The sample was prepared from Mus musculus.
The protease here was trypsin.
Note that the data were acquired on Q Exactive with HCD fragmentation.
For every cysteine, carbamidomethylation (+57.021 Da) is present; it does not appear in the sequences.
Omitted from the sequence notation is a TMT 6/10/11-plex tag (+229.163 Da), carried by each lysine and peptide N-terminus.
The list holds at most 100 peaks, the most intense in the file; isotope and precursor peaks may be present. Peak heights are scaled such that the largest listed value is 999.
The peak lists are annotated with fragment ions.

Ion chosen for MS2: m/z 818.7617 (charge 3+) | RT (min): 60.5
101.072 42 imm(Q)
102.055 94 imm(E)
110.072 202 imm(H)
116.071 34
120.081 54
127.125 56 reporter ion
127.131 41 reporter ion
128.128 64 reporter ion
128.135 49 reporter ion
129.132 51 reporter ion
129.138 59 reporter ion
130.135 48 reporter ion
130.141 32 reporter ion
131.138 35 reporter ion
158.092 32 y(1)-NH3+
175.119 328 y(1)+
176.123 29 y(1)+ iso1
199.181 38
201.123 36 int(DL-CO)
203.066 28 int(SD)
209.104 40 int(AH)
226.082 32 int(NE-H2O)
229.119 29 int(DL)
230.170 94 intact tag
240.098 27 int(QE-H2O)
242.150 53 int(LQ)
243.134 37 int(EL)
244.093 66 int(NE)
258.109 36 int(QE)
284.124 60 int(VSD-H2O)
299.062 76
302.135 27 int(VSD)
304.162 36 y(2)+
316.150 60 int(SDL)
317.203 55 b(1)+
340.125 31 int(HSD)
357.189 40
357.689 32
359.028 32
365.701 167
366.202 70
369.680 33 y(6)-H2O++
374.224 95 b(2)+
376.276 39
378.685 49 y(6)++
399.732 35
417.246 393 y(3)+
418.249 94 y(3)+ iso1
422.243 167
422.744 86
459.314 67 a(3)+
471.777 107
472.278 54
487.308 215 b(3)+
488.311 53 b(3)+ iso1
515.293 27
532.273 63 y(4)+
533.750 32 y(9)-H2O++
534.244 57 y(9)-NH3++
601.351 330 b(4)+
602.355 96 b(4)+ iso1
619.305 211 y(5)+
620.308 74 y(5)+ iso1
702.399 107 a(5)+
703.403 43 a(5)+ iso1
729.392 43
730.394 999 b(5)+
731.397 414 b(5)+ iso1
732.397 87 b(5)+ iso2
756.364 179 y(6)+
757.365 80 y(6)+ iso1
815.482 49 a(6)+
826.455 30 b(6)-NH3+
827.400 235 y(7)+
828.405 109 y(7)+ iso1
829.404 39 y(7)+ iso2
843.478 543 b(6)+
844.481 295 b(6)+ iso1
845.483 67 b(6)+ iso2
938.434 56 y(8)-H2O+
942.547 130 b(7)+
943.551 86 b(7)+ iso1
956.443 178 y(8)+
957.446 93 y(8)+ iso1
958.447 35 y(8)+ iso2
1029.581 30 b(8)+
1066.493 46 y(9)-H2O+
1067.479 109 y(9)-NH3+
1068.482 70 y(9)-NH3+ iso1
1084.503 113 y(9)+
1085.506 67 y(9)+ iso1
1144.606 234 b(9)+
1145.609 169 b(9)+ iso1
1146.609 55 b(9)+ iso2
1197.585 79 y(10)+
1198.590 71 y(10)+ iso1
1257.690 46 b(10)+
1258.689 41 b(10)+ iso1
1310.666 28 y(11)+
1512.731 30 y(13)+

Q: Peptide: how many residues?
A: Length: 20 residues.

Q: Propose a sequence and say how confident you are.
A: SGLNELVSDLLQEAHSDLER
Confidence: 0.99